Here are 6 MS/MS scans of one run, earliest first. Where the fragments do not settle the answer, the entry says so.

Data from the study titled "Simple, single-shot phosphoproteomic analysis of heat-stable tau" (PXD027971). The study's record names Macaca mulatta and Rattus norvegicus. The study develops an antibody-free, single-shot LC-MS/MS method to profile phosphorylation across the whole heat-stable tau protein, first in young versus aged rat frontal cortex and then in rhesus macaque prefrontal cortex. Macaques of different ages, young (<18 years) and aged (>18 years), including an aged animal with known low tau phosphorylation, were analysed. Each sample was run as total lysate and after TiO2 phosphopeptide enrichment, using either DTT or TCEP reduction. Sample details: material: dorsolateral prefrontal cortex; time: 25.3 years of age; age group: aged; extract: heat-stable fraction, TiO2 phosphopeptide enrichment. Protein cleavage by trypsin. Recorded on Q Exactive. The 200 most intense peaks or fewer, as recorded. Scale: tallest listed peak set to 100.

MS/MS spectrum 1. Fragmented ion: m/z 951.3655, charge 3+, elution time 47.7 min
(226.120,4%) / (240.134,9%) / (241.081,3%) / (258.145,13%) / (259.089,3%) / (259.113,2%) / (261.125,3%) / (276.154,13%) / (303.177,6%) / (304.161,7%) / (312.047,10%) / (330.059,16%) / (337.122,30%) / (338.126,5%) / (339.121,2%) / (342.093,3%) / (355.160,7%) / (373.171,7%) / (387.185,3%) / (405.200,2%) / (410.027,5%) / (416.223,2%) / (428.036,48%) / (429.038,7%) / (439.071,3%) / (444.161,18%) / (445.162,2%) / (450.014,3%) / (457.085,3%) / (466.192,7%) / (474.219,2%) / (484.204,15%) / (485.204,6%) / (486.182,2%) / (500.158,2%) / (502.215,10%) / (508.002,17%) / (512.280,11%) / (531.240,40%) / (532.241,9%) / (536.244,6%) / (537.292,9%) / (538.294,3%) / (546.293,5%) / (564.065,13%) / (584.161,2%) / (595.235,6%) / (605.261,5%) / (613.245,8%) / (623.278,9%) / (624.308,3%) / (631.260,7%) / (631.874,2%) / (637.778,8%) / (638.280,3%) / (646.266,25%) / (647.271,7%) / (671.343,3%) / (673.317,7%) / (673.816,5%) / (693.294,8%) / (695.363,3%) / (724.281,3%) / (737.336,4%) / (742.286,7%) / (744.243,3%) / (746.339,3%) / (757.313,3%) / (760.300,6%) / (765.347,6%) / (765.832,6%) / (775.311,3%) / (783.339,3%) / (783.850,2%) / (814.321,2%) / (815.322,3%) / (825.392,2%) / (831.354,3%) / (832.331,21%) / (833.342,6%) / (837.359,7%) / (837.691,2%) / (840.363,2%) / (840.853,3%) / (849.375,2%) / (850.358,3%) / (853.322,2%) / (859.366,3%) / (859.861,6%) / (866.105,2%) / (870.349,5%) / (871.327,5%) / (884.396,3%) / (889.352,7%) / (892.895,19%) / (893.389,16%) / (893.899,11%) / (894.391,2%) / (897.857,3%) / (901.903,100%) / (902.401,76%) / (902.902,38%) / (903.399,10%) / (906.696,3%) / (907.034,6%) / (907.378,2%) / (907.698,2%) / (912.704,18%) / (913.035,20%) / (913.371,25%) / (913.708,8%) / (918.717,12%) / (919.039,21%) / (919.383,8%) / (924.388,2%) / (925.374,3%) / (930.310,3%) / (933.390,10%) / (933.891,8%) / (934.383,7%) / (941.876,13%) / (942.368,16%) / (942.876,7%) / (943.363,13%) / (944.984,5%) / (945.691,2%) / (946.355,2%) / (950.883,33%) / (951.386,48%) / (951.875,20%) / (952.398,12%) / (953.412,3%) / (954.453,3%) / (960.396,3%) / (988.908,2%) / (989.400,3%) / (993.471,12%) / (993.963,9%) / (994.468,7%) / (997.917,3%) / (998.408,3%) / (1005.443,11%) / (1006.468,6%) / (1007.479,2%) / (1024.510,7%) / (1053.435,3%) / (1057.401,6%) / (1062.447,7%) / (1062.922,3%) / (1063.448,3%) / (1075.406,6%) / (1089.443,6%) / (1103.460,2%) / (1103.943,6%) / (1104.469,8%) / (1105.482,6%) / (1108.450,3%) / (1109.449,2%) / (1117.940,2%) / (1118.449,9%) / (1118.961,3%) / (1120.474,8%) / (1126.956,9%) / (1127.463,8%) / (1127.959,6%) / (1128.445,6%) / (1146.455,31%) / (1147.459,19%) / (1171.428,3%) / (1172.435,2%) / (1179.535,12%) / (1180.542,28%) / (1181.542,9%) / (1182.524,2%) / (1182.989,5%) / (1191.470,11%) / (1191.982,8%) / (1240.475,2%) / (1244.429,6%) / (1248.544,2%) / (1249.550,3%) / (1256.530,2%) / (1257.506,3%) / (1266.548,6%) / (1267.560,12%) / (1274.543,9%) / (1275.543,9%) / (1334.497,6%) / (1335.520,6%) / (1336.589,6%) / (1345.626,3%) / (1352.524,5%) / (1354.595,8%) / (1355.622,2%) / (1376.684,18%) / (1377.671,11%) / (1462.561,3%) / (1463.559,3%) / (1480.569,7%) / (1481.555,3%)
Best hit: EDKEEEEGENYQKGEQGEDGS[Phospho]EEK
Confidence: confident, 99%
Close rivals: none
Mods: phosphorylation on S21
Intensity explained: 28%
Stretches of unproven order: E1-K3, G14-E15, G17-E18, D19-S21, E23-K24
Peak assignments:
- 258.145: y2-H2O
- 276.154: y2
- 355.160: b3-H2O
- 373.171: b3
- 387.185: y3-H2O
- 405.200: y3
- 474.219: y4-H3PO4
- 484.204: b4-H2O
- 485.204: b4-H2O isotope
- 502.215: b4
- 531.240: y5-H3PO4
- 532.241: y5-H3PO4 isotope
- 595.235: b10 2+
- 613.245: b5-H2O
- 631.260: b5
- 637.778: y12-H3PO4 2+
- 638.280: y12-H3PO4 2+ isotope
- 646.266: y6-H3PO4
- 647.271: y6-H3PO4 isotope
- 742.286: b6-H2O
- 744.243: y6
- 760.300: b6
- 775.311: y7-H3PO4
- 783.339: y14-H3PO4 2+
- 832.331: y14 2+
- 840.363: y15-H3PO4 2+
- 871.327: b7-H2O
- 889.352: b7
- 897.857: b15 2+
- 918.717: precursor-H3PO4 3+
- 930.310: y8
- 933.390: y17-H3PO4 2+
- 933.891: y17-H3PO4 2+ isotope
- 945.691: precursor-NH3 3+
- 946.355: b8
- 960.396: y9-H3PO4
- 997.917: y18-H3PO4 2+
- 1057.401: b9-H2O
- 1062.447: y19-H3PO4 2+
- 1075.406: b9
- 1089.443: y10-H3PO4
- 1103.460: b19-H2O 2+
- 1103.943: b19-NH3 2+
- 1126.956: y20-H3PO4 2+
- 1127.463: y20-H3PO4 2+ isotope
- 1127.959: y20-H3PO4 2+ 2nd isotope
- 1146.455: y11-H3PO4
- 1147.459: y11-H3PO4 isotope
- 1171.428: b10-H2O
- 1172.435: b10-H2O isotope
- 1191.470: y21-H3PO4 2+
- 1191.982: y21-H3PO4 2+ isotope
- 1240.475: y21 2+
- 1244.429: y11
- 1274.543: y12-H3PO4
- 1275.543: y12-H3PO4 isotope
- 1334.497: b11-H2O
- 1352.524: b11
- 1462.561: b12-H2O
- 1463.559: b12-H2O isotope
- 1480.569: b12

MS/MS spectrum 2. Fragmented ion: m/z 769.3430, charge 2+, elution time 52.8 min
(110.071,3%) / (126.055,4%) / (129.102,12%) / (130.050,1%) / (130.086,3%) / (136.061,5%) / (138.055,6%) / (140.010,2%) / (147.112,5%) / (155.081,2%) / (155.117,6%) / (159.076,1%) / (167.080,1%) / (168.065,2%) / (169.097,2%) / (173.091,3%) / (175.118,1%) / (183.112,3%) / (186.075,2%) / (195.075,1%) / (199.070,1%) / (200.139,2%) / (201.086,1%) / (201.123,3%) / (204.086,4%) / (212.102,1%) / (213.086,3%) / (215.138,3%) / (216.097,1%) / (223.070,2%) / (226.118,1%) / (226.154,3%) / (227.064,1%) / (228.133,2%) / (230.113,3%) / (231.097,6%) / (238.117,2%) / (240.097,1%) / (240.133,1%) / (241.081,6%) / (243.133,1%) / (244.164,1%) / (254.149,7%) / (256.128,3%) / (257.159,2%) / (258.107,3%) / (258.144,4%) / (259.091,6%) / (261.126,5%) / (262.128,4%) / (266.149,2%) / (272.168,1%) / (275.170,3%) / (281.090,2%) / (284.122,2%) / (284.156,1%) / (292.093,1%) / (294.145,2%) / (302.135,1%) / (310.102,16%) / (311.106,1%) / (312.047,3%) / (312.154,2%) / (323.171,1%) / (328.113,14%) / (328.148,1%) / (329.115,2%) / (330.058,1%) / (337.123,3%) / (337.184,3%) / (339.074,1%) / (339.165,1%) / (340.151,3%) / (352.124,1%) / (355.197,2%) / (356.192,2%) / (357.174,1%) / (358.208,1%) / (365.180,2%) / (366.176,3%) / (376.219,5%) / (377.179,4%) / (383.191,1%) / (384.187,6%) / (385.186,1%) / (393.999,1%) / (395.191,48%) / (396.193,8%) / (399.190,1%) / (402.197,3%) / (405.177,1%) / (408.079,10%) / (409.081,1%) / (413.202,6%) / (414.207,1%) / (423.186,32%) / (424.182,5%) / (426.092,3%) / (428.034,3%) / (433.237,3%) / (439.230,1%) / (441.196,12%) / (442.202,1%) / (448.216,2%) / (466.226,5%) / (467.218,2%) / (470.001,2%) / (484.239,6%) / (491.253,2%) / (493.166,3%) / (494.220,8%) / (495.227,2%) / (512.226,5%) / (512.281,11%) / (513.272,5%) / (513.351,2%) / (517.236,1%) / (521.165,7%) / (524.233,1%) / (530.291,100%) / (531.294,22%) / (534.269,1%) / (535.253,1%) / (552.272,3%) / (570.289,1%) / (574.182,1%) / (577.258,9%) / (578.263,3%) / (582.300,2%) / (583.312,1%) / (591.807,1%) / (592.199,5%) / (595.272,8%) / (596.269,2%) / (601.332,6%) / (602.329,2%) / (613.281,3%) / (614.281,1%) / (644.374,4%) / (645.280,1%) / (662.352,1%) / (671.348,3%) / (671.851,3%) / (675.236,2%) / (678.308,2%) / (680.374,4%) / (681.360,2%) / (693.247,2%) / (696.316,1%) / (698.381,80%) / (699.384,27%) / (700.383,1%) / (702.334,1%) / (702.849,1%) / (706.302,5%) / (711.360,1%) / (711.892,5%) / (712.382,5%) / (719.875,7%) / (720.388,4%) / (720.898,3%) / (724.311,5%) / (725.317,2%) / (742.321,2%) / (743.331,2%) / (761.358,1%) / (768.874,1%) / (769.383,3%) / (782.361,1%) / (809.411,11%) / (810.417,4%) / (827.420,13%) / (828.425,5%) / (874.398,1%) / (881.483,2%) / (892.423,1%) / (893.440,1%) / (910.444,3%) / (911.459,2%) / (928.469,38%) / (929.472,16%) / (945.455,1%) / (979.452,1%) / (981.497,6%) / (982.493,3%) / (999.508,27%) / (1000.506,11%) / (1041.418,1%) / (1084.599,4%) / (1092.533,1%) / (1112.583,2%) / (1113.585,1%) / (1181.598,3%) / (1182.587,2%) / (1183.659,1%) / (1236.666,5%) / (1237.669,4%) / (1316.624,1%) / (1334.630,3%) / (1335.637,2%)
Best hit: EES[Phospho]LATEPAPGTQK
Confidence: confident, 99%
Close rivals: none
Mods: phosphorylation on S3
Intensity explained: 63%
Stretches of unproven order: none
Peak assignments:
- 129.102: y1-H2O
- 130.086: y1-NH3
- 147.112: y1
- 155.081: PG internal
- 159.076: GT internal
- 169.097: PA internal
- 173.091: AT internal
- 212.102: TQ-H2O internal
- 226.118: APG internal
- 230.113: TQ internal
- 231.097: a2
- 238.117: PGT-H2O internal
- 241.081: b2-H2O
- 256.128: PGT internal
- 257.159: y2-H2O
- 258.144: y2-NH3
- 259.091: b2
- 266.149: PAP internal
- 275.170: y2
- 281.090: S[Phospho]L internal
- 284.122: ATE-H2O internal
- 302.135: ATE internal
- 323.171: PAPG internal
- 328.113: b3-H3PO4
- 328.148: TEP internal
- 329.115: b3-H3PO4 isotope
- 352.124: S[Phospho]LA internal
- 358.208: y3-H2O
- 376.219: y3
- 384.187: PGTQ internal
- 395.191: EPAP internal
- 396.193: EPAP internal isotope
- 408.079: b3-H2O
- 409.081: b3-H2O isotope
- 426.092: b3
- 433.237: y4
- 441.196: b4-H3PO4
- 442.202: b4-H3PO4 isotope
- 491.253: y10-H2O 2+
- 512.226: b5-H3PO4
- 512.281: y5-H2O
- 521.165: b4-H2O
- 530.291: y5
- 531.294: y5 isotope
- 552.272: PAPGTQ internal
- 583.312: y6-H2O
- 592.199: b5-H2O
- 601.332: y6
- 613.281: b6-H3PO4
- 614.281: b6-H3PO4 isotope
- 680.374: y7-H2O
- 681.360: y7-NH3
- 693.247: b6-H2O
- 698.381: y7
- 699.384: y7 isotope
- 700.383: y7 2nd isotope
- 742.321: b7-H3PO4
- 743.331: b7-H3PO4 isotope
- 809.411: y8-H2O
- 810.417: y8-H2O isotope
- 827.420: y8
- 828.425: y8 isotope
- 928.469: y9
- 929.472: y9 isotope
- 981.497: y10-H2O
- 982.493: y10-H2O isotope
- 999.508: y10
- 1000.506: y10 isotope
- 1112.583: y11
- 1113.585: y11 isotope
- 1181.598: y12-H3PO4

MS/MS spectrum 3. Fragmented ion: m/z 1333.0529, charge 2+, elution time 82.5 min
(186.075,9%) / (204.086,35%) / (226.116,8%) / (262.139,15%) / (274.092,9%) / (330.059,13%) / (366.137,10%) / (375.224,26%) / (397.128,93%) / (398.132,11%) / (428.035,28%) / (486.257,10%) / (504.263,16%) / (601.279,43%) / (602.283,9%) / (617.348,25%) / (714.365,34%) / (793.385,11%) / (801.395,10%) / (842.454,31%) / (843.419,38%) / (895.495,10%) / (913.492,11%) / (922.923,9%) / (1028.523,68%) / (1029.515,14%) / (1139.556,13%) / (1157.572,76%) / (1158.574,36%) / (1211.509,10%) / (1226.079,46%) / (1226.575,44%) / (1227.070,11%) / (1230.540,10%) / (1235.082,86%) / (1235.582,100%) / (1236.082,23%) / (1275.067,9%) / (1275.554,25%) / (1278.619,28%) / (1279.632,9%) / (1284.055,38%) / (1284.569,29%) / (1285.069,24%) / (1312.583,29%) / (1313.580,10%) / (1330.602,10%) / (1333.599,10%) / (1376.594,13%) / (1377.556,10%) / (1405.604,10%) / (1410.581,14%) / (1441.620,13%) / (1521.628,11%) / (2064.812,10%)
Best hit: KVEEDLKADEPS[Phospho]SEES[Phospho]DLEIDK
Confidence: tentative, 50%
Close rivals: KVEEDLKADEPSS[Phospho]EES[Phospho]DLEIDK [tentative, 40%]; KVEEDLKADEPS[Phospho]S[Phospho]EESDLEIDK [doubtful, 10%]
These differ only in where the modification sits.
Peak assignments (top candidate):
- 262.139: y2
- 375.224: y3
- 486.257: b4
- 504.263: y4
- 601.279: b5
- 602.283: b5 isotope
- 617.348: y5
- 714.365: b6
- 801.395: y7-H3PO4
- 842.454: b7
- 895.495: b8-H2O
- 913.492: b8
- 1028.523: b9
- 1139.556: b10-H2O
- 1157.572: b10
- 1158.574: b10 isotope
- 1284.055: precursor-H3PO4 2+
- 1410.581: y12-H3PO4
- 2064.812: y17

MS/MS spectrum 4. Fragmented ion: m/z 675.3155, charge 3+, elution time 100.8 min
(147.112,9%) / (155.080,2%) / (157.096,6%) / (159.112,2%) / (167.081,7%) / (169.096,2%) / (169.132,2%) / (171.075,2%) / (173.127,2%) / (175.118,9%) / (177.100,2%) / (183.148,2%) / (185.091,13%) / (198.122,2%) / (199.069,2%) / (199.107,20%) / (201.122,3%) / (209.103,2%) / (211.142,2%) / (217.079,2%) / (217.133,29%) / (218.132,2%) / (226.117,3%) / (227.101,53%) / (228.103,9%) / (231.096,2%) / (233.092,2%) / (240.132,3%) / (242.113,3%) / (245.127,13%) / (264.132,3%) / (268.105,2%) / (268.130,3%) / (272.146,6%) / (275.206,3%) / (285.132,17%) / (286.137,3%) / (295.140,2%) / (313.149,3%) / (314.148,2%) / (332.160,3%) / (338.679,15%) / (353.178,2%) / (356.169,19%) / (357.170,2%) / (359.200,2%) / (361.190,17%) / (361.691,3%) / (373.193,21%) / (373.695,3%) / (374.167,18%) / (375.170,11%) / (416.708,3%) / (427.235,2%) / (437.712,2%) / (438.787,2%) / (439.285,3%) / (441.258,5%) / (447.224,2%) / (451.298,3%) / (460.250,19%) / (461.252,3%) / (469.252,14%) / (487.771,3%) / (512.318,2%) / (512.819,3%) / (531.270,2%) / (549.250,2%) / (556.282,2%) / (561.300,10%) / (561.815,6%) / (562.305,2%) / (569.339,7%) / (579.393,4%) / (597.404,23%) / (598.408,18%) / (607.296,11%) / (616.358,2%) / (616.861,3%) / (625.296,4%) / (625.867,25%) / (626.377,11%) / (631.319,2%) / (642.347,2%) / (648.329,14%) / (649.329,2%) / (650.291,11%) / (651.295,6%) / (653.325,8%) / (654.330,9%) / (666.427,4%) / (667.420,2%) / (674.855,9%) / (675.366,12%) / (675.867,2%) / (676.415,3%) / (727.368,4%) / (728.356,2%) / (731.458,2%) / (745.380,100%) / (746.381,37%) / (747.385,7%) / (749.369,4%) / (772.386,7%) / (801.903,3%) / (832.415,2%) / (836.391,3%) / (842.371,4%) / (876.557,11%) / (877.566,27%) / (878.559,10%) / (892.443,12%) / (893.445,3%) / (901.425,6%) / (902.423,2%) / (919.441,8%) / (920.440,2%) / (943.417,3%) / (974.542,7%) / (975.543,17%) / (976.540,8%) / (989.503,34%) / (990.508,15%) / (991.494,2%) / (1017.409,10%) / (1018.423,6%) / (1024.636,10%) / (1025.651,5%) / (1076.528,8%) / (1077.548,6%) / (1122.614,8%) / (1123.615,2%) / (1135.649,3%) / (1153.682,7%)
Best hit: FHALSS[Phospho]PQSPFPSTPTSR
Confidence: fairly confident, 95%
Close rivals: none
Mods: phosphorylation on S6
Intensity explained: 39%
Stretches of unproven order: F1-H2, S6-Q8, P15-S17
Peak assignments:
- 175.118: y1
- 245.127: y2-NH3
- 268.130: PST-H2O internal
- 272.146: y5-H2O 2+
- 285.132: b2
- 286.137: PST internal
- 295.140: PQS-H2O internal
- 313.149: PQS internal
- 314.148: SPF-H2O internal
- 332.160: SPF internal
- 356.169: b3
- 357.170: b3 isotope
- 373.193: y7 2+
- 373.695: y7 2+ isotope
- 441.258: a4
- 460.250: y4
- 461.252: y4 isotope
- 469.252: b4
- 556.282: b5
- 561.300: y5
- 562.305: y5 isotope
- 625.296: b6-H3PO4
- 648.329: y6
- 649.329: y6 isotope
- 727.368: y7-H2O
- 728.356: y7-NH3
- 745.380: y7
- 746.381: y7 isotope
- 747.385: y7 2nd isotope
- 892.443: y8
- 893.445: y8 isotope
- 989.503: y9
- 990.508: y9 isotope
- 1017.409: b9-H2O
- 1076.528: y10

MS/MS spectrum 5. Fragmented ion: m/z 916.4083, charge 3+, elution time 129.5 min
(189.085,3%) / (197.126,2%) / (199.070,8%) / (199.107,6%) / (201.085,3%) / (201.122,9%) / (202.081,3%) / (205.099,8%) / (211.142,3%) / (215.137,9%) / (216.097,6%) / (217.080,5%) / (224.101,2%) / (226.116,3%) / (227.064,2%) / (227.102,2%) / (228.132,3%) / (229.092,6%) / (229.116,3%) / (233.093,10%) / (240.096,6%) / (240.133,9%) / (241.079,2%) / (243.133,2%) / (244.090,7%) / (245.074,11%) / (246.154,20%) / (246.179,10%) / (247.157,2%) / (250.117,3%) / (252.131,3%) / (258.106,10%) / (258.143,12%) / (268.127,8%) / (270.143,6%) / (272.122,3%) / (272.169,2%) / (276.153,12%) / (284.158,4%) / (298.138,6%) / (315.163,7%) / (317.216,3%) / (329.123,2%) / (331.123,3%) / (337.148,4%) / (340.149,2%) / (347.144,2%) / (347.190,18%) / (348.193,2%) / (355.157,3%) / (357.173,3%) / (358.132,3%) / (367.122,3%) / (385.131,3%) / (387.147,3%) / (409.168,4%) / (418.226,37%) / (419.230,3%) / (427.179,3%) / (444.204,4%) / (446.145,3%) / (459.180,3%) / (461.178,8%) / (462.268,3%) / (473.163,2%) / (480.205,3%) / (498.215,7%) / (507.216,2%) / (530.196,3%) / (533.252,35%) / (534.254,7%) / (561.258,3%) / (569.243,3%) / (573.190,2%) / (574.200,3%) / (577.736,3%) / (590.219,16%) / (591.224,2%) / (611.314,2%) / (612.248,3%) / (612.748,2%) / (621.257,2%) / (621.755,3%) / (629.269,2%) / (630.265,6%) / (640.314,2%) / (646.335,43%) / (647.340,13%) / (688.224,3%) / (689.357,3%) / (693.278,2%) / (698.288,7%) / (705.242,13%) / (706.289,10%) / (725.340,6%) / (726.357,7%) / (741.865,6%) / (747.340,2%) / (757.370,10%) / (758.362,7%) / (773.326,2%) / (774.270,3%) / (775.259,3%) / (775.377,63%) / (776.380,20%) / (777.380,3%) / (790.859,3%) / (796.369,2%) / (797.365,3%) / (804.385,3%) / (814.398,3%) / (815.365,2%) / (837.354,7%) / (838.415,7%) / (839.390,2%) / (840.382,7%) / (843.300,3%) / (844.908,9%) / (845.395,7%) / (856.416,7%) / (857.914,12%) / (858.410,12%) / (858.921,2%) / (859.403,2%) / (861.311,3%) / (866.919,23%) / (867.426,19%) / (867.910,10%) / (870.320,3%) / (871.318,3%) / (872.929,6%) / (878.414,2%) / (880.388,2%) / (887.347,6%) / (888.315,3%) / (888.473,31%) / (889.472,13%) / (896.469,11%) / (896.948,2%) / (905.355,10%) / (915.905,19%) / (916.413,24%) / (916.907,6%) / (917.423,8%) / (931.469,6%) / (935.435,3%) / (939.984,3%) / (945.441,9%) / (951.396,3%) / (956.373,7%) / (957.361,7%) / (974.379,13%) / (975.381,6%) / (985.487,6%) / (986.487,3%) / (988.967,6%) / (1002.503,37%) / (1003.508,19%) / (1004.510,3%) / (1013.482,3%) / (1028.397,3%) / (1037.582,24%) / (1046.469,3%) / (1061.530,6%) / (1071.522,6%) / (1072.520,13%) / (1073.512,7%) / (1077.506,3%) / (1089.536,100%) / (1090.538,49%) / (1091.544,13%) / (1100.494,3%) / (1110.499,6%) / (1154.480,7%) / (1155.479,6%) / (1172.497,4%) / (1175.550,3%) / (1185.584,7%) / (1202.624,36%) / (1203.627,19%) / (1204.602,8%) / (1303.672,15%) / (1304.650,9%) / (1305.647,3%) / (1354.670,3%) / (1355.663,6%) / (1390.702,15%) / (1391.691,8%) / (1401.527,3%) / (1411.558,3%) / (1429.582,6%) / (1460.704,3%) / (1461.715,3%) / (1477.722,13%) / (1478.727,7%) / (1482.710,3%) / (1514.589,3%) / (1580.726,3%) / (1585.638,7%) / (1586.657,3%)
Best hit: MTNNEDSLS[Phospho]PTSSTLSNLELDAAEK
Confidence: confident, 99%
Close rivals: none
Mods: phosphorylation on S9
Intensity explained: 54%
Stretches of unproven order: M1-T2, S7-L8, P10-T11, N17-L18, E24-K25
Peak assignments:
- 189.085: TS internal
- 197.126: TL-H2O internal
- 199.107: PT internal
- 201.085: AE internal
- 201.122: SL internal
- 202.081: SN internal
- 205.099: a2
- 215.137: TL internal
- 216.097: TN internal
- 217.080: ED-CO internal
- 227.064: ED-H2O internal
- 228.132: NL internal
- 229.092: NN internal
- 229.116: LD internal
- 233.093: b2
- 243.133: LE internal
- 244.090: NE internal
- 245.074: ED internal
- 258.106: DAA internal
- 258.143: y2-H2O
- 272.122: AAE internal
- 276.153: y2
- 315.163: LSN internal
- 329.123: b3-H2O
- 347.190: y3
- 348.193: y3 isotope
- 357.173: NLE internal
- 358.132: NNE internal
- 387.147: DAAE internal
- 418.226: y4
- 419.230: y4 isotope
- 444.204: SNLE internal
- 446.145: NEDS internal
- 459.180: TNNE internal
- 461.178: b4
- 473.163: NNED internal
- 533.252: y5
- 534.254: y5 isotope
- 573.190: b5-NH3
- 590.219: b5
- 591.224: b5 isotope
- 646.335: y6
- 647.340: y6 isotope
- 688.224: b6-NH3
- 705.242: b6
- 757.370: y7-H2O
- 774.270: b7-H2O
- 775.377: y7
- 776.380: y7 isotope
- 777.380: y7 2nd isotope
- 838.415: y16 2+
- 872.929: y17-H3PO4 2+
- 887.347: b8-H2O
- 905.355: b8
- 974.379: b9-H3PO4
- 975.381: b9-H3PO4 isotope
- 1002.503: y9
- 1003.508: y9 isotope
- 1004.510: y9 2nd isotope
- 1071.522: y10-H2O
- 1089.536: y10
- 1090.538: y10 isotope
- 1091.544: y10 2nd isotope
- 1185.584: y11-NH3
- 1202.624: y11
- 1203.627: y11 isotope
- 1303.672: y12
- 1390.702: y13
- 1460.704: y14-NH3
- 1461.715: y14-NH3 isotope
- 1477.722: y14
- 1478.727: y14 isotope

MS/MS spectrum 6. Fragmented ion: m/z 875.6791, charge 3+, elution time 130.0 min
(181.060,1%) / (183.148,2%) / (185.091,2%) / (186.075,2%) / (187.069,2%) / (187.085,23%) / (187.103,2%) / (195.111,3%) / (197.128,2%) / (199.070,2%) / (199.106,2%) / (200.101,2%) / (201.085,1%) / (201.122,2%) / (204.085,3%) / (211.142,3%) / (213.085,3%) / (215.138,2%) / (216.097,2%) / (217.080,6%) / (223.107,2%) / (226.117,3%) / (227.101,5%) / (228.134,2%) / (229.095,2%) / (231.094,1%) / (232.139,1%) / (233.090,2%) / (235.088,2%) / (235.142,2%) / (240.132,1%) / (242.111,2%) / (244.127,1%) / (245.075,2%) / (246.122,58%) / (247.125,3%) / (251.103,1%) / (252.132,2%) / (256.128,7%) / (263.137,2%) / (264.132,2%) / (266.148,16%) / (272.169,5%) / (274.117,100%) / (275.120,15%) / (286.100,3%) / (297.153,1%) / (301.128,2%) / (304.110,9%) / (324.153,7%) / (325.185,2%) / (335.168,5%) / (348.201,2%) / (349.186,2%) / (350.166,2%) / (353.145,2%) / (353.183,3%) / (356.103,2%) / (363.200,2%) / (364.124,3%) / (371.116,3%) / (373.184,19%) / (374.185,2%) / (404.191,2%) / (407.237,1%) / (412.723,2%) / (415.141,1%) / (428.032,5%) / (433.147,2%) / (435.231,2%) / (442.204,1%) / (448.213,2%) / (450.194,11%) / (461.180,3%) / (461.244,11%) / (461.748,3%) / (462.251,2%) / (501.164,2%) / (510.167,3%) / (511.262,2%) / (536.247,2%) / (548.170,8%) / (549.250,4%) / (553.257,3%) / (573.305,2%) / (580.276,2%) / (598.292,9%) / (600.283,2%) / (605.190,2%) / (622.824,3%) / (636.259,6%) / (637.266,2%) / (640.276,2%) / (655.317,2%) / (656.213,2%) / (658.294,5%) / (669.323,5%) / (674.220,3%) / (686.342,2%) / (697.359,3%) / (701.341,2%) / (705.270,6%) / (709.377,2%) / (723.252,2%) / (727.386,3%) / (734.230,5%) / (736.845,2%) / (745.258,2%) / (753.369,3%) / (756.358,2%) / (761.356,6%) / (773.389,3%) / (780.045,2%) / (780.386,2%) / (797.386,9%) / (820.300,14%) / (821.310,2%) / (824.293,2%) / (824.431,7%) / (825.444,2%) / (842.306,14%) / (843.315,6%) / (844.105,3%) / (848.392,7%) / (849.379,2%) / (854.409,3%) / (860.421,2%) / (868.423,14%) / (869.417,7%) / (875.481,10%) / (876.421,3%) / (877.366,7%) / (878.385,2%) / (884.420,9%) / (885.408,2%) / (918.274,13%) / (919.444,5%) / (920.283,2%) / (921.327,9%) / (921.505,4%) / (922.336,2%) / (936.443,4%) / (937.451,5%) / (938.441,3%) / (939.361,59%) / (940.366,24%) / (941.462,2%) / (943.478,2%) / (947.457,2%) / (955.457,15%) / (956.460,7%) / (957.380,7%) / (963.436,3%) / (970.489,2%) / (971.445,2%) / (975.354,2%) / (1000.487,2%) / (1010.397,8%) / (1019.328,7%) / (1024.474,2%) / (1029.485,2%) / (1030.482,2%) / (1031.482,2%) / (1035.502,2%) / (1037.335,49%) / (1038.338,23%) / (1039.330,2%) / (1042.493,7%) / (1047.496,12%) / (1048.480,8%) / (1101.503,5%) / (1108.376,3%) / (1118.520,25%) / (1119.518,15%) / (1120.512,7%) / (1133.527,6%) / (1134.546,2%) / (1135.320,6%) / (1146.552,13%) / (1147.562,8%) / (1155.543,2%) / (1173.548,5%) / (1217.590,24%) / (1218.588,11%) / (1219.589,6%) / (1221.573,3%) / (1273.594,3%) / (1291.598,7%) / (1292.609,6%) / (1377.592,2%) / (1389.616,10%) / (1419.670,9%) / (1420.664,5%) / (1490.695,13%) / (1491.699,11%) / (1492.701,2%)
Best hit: SWVYSPLHYSAQAPPAS[Phospho]DGES[Phospho]DT
Confidence: tentative, 55%
Close rivals: SWVYSPLHYSAQAPPAS[Phospho]DGESDT[Phospho] [doubtful, 30%]
These differ only in where the modification sits.
Peak assignments (top candidate):
- 217.080: y2-H2O
- 235.088: y2
- 246.122: a2
- 247.125: a2 isotope
- 266.148: APP internal
- 274.117: b2
- 275.120: b2 isotope
- 297.153: QAP internal
- 304.110: y3-H3PO4
- 348.201: PLH internal
- 350.166: VYS internal
- 373.184: b3
- 374.185: b3 isotope
- 433.147: y4-H3PO4
- 435.231: SPLH internal
- 450.194: YSAQ internal
- 511.262: PLHY internal
- 536.247: b4
- 548.170: PPAS[Phospho]D internal
- 598.292: PLHYS internal
- 605.190: PPAS[Phospho]DG internal
- 736.845: b13-H2O 2+
- 1037.335: y10-H3PO4
- 1038.338: y10-H3PO4 isotope
- 1108.376: y11-H3PO4
- 1133.527: b9
- 1135.320: y10
- 1273.594: b11-H2O
- 1291.598: b11
- 1292.609: b11 isotope
- 1419.670: b12
- 1420.664: b12 isotope
- 1490.695: b13
- 1491.699: b13 isotope
- 1492.701: b13 2nd isotope